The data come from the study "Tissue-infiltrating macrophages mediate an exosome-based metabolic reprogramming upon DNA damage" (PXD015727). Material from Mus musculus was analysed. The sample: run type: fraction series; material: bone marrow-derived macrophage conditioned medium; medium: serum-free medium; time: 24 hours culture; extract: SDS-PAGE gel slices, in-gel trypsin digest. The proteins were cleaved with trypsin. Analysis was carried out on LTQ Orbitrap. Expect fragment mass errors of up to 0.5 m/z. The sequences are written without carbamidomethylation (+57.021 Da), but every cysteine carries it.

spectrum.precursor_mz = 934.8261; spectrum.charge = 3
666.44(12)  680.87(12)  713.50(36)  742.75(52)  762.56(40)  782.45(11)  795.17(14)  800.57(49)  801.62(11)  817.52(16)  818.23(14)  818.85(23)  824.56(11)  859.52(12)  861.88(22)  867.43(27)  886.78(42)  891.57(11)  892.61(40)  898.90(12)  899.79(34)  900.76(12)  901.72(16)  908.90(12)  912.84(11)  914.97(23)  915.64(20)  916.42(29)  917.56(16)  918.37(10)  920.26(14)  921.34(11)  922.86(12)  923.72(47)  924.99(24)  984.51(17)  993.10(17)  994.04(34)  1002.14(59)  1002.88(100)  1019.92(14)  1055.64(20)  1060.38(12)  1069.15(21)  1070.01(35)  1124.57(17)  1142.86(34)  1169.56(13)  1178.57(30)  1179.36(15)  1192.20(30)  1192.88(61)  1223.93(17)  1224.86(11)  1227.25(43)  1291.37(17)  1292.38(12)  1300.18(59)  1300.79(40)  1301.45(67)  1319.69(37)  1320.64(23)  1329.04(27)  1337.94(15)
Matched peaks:
y(18)^2	1002.14
b(24)^2	1300.18
y(14)^2	742.75
b(8)	800.57
b(12)	1319.69
b(21)^2	1142.86
b(22)^2	1192.20
b(25)^2	1329.04
b(12) M+1	1320.64
b(20)^2	1069.15
y(22)^2	1223.93
b(15)^2	817.52
b(19)^2	1019.92
y(11)	1169.56
y(6)	666.44
b(8) M+1	801.62
b(8)-H2O	782.45
Interpretation: GTVVAEKDRPHEGTRPVHAVFVSEGK
Certainty: very strong
Calculated mass: 2801.4573 Da
Error: -0.3 ppm
Explained intensity: 29%
Backbone bonds with an ion: 10 of 25
Source protein: Coronin-1A (Coro1a, O89053)